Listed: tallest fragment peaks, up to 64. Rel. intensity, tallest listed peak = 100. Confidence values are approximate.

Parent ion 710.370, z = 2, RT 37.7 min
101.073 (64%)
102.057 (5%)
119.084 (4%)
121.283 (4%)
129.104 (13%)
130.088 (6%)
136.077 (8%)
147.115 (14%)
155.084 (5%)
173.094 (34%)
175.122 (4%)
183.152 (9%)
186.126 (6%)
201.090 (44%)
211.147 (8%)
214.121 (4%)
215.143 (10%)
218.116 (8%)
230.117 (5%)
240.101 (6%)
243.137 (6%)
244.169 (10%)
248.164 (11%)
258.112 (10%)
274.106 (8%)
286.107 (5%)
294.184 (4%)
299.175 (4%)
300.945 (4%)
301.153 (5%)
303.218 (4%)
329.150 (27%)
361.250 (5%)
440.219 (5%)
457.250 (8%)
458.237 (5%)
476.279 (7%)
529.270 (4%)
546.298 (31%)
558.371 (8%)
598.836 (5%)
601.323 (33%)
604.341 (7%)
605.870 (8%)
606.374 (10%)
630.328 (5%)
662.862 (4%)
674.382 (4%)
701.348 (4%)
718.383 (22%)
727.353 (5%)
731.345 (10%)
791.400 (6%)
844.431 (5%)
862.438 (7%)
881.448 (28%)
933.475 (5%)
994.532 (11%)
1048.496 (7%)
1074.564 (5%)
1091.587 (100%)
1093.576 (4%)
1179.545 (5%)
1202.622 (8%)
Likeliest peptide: AEQPLYNQDITK
Confidence: 0.99
Calculated monoisotopic mass: 1418.7042 Da
Share of listed intensity explained: 74%
Bonds covered: 10 of 11
Source protein: P-type Ca(2+) transporter (KIJ12_01200, A0A9Q3SWD3)
Location: 2-13
Organism: Leuconostoc gasicomitatum
Stretches of unproven order: A1-E2
Marked peaks: [(1091.587, "y9"), (101.073, "imm. Q"), (201.090, "b2"), (173.094, "a2"), (601.323, "y10-H2O++"), (546.298, "y9++"), (881.448, "y7"), (329.150, "b3"), (718.383, "y6"), (147.115, "y1"), (129.104, "y1-H2O"), (248.164, "y2"), (994.532, "y8"), (215.143, "internal IT"), (258.112, "internal EQ"), (731.345, "internal PLYNQD"), (183.152, "internal PL-CO"), (136.077, "imm. Y"), (1202.622, "y10-NH3"), (211.147, "internal PL"), (604.341, "y5"), (476.279, "y4"), (240.101, "internal EQ-H2O"), (130.088, "y1-NH3"), (102.057, "imm. E"), (230.117, "internal EQ-CO"), (1074.564, "y9-NH3"), (301.153, "a3"), (361.250, "y3")]
Likely also present: EIMDAANDTGASVK, charge 2, m/z 711.34; its peaks: b2 243.137, y8 791.400, y9 862.438, y10 933.475, y12 1179.545

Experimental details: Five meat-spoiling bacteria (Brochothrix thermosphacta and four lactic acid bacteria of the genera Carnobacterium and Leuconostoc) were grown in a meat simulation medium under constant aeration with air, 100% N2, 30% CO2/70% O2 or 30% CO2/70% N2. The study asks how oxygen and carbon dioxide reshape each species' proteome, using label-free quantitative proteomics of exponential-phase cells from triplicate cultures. Conditions of this sample: material: bacterial cells; medium: meat simulation medium; time: exponential growth phase. The digestion used trypsin. The instrument was Q Exactive HF-X, and the fragmentation method was HCD.